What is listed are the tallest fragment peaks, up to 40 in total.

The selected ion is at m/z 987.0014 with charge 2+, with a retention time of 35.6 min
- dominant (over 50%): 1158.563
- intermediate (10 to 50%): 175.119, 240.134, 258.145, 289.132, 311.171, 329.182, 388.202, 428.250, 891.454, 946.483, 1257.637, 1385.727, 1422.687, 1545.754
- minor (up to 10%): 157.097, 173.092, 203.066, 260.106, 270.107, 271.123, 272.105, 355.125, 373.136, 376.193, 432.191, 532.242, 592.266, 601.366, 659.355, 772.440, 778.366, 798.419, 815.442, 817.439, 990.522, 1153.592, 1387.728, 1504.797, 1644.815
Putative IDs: {"[Carbamyl]-ITAVC[Carbamidomethyl]KVPDESEVVVER": 0.99}
Modified residues: carbamylation on the N-terminus and carbamidomethylation on C5
Precursor mass error: -2.7 ppm
Matched intensity: 77%
Bond coverage: 11 of 16
Protein: Protein-glutamine gamma-glutamyltransferase E (TGM3, Q08188)
Protein's organism: Homo sapiens
Neutral mass: 1971.988 Da
Stretches of unproven order: P8-D9, S11-E12, V13-E16
Marked peaks: {"y10": 1158.563, "b3": 329.182, "b3-H2O": 311.171, "C[Carbamidomethyl]K internal": 289.132, "y11": 1257.637, "b2-H2O": 240.134, "b4": 428.250, "y8": 946.483, "VC[Carbamidomethyl]K internal": 388.202, "y13": 1545.754, "y1": 175.119, "y12": 1385.727, "b2": 258.145, "b7": 815.442, "VC[Carbamidomethyl] internal": 260.106, "y7": 817.439, "b1": 157.097, "TAVC[Carbamidomethyl] internal": 432.191, "y5": 601.366, "y14": 1644.815, "TA internal": 173.092, "b7-NH3": 798.419}
Further peaks fit a co-eluting peptide: DSSTC[Carbamidomethyl]PGDYVLSVSENSR, charge 2, m/z 986.93; its peaks: b2 203.066, y3 376.193, y5 592.266, y7 778.366, y8 891.454, y9 990.522, y13 1422.687

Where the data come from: The origin of the sample is Homo sapiens. Sample conditions: material: lung tissue; clinical group: lung squamous cell carcinoma tumor; method: label-free LC-MS/MS, Q Exactive, basic reversed-phase fractionation; fraction: bRPLC fraction 07. The peptides result from digestion with trypsin. How were the ions fragmented? By HCD.